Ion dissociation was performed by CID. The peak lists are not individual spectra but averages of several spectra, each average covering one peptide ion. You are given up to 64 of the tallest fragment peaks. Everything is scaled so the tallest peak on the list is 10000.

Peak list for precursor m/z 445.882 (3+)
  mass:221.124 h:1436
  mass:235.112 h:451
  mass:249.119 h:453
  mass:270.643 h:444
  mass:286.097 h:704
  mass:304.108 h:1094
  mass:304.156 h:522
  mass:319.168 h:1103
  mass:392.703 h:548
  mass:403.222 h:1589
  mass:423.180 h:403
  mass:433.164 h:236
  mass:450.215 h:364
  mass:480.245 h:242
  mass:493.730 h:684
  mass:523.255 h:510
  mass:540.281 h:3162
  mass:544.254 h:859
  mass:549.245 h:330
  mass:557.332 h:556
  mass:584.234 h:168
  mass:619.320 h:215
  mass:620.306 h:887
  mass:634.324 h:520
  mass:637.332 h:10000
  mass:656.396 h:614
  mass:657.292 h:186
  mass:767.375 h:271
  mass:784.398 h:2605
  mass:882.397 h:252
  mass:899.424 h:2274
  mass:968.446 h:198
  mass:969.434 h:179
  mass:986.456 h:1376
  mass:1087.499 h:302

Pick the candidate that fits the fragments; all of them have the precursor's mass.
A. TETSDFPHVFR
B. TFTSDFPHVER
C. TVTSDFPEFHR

B, that is, TFTSDFPHVER. How many b and y ions does each candidate match? 0 for A, 15 for B and 0 for C.

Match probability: 0.99
Peak annotations: 637.33 [y5], 540.28 [y4], 784.40 [y6], 899.42 [y7], 403.22 [y3], 221.12 [a2], 986.46 [y8], 319.17 [y5++], 304.11 [int. TSD], 620.31 [y5-NH3], 544.25 [y9++], 286.10 [int. TSD-H2O], 493.73 [y8++], 392.70 [y6++], 304.16 [y2], 523.26 [y4-NH3], 249.12 [b2], 235.11 [int. PH], 270.64 [y4++], 450.22 [y7++], 1087.50 [y9], 767.38 [y6-NH3], 882.40 [y7-NH3], 619.32 [y5-H2O], 968.45 [y8-H2O], 969.43 [y8-NH3]